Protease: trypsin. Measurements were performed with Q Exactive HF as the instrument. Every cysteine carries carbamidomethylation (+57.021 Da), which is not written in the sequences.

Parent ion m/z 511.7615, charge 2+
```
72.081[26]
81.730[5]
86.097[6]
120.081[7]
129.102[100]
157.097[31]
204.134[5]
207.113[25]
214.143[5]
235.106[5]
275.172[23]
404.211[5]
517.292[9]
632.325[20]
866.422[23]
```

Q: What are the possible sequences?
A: GVSFDLEAGK (prob. 99%)

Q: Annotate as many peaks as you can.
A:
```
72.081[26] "imm(V)"
81.730[5] "?"
86.097[6] "imm(L/I)"
120.081[7] "imm(F)"
129.102[100] "a2"
157.097[31] "b2"
204.134[5] "y2"
207.113[25] "internal SF-CO"
214.143[5] "?"
235.106[5] "internal SF"
275.172[23] "y3"
404.211[5] "y4"
517.292[9] "?"
632.325[20] "y6"
866.422[23] "y8"
```

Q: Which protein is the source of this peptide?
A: ABC transporter ATP-binding protein (NMQ05_07825, A0ACD4BAC0, Microbacterium maritypicum), residues 26 to 35; it is shared, with other genes numbering 2.

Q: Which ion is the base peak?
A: The ion at m/z 129.102 is a2, corresponding to the first 2 residues (GV), charge 1+, minus CO.